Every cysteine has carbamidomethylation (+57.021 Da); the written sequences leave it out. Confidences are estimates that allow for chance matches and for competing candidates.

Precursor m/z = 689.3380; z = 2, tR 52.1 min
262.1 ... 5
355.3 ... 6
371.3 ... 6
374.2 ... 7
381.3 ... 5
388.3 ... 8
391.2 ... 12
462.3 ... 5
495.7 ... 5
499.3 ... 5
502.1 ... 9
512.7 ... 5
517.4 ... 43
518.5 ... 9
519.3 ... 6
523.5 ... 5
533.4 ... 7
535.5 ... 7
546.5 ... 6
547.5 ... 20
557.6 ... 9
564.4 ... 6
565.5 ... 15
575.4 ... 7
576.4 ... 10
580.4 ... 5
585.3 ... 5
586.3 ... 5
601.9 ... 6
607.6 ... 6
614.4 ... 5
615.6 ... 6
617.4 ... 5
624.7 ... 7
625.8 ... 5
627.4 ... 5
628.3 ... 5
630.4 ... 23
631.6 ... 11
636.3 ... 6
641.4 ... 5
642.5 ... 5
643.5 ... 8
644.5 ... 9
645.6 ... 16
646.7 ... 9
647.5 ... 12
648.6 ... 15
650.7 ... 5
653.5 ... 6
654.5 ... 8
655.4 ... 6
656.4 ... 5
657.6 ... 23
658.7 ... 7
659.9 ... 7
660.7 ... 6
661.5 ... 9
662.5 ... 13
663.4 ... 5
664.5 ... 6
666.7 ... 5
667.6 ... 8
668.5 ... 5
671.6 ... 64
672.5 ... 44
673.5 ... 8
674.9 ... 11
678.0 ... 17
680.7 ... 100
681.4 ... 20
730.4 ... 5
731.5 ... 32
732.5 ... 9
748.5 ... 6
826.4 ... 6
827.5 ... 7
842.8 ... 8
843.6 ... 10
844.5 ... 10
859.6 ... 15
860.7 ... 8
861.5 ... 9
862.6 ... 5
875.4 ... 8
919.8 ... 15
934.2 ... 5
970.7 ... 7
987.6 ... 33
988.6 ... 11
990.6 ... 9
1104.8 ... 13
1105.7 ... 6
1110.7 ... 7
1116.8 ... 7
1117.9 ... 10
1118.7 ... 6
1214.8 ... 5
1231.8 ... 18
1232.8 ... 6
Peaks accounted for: 262.1 is b2, 371.3 is y3-17, 374.2 is b3-17, 388.3 is y3, 391.2 is b3, 499.3 is y4-18, 502.1 is b4-17, 517.4 is y4, 518.5 is y4 13C, 630.4 is y5, 631.6 is y5 13C, 647.5 is b5, 680.7 is precursor-18(2+), 730.4 is b6-18, 731.5 is y6, 732.5 is y6 13C, 748.5 is b6, 843.6 is b7-18, 859.6 is y7, 860.7 is y7 13C, 861.5 is b7, 862.6 is b7 13C, 970.7 is y8-17, 987.6 is y8, 988.6 is y8 13C, 990.6 is b8, 1116.8 is y9, 1231.8 is b10, 1232.8 is b10 13C
Likeliest peptide: M[Oxidation]NEQQTIEQIK
Est. probability: 99%
Chemical formula: C56H96N16O22S; Precursor error: +0.6 ppm; From protein: Uncharacterized protein (NWMN_1768, A0A0H3KDM7); Protein positions: 1-11; Neutral mass: 1376.661 Da; Order not shown by the fragments: M1-N2, Q9-I10

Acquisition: Sampled organism(s): Staphylococcus aureus subsp. aureus str. Newman. Enzymatic digestion was performed using trypsin. Acquired with CID fragmentation. MS2 resolution: low (0.5 m/z tolerance).